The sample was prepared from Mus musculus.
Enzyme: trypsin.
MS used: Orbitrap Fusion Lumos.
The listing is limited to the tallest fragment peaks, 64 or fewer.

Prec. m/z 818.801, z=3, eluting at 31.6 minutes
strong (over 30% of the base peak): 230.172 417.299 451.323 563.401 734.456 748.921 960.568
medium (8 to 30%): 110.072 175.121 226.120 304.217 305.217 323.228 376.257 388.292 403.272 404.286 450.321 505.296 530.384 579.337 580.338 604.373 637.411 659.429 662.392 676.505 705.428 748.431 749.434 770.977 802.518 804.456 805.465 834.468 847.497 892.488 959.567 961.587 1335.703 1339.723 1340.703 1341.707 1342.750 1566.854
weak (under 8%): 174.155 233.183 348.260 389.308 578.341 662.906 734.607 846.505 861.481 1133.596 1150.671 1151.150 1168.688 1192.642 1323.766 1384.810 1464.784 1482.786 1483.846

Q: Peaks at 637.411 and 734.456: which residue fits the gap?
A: Here the gap is 97.045, a match for proline (P) with its residue mass of 97.053.

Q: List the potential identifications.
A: [TMTpro]-AEVTEGK[TMTpro]GDPQPWK[TMTpro] (99%)

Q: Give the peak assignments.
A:
305.22,cleaved tag
348.26,a1+
376.26,b1+
451.32,y1+
505.30,b2+
604.37,b3+
637.41,y2+
662.39,b7++
705.43,b4+
734.46,y3+
748.43,b9++
834.47,b5+
959.57,y5+
960.57,y5+ isotope
1323.77,b7+

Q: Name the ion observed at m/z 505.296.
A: Identity of m/z 505.296: b2+ - the first 2 residues (AE), charge 1+.

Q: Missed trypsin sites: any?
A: The sequence shows 1: after K7.

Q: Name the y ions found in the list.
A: y1, y2, y3 and y5.